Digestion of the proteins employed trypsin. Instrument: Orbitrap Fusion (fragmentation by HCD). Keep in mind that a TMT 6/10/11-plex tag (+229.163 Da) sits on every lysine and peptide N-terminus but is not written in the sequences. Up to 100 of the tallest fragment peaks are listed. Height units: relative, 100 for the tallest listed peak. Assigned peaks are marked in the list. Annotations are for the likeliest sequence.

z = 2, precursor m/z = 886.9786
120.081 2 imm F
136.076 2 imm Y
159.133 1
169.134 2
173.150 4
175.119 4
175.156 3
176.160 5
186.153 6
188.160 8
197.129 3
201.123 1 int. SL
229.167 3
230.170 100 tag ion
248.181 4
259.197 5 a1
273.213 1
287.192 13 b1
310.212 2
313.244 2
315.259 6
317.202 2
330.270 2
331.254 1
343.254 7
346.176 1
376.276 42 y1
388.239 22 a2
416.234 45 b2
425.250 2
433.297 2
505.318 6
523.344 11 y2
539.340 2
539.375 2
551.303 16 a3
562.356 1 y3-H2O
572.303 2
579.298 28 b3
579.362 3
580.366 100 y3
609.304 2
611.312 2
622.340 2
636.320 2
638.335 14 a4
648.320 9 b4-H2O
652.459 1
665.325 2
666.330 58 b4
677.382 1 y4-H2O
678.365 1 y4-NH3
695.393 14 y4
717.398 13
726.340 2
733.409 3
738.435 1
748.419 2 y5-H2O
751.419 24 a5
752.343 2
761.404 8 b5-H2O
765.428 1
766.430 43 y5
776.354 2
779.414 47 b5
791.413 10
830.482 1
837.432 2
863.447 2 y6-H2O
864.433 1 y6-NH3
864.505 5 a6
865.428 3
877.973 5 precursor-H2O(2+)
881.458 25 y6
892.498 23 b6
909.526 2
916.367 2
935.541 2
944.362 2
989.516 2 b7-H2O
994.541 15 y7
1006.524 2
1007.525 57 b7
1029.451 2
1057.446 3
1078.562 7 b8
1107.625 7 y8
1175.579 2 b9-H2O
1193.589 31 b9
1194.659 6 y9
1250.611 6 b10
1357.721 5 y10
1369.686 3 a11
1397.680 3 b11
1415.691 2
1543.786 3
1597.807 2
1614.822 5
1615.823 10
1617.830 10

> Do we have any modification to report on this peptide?
No reportable modification.

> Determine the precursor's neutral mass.
1771.943 Da, found by subtracting 1.00728 from the m/z and multiplying the difference by 2.

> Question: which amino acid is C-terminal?
It is lysine (K).

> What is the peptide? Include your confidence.
#1 GEYSLIDADGFK, 0.99

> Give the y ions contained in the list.
y1, y2, y3, y4, y5, y6, y7, y8, y9 and y10.

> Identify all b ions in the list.
b1, b2, b3, b4, b5, b6, b7, b8, b9, b10 and b11.

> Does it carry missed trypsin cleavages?
There are none.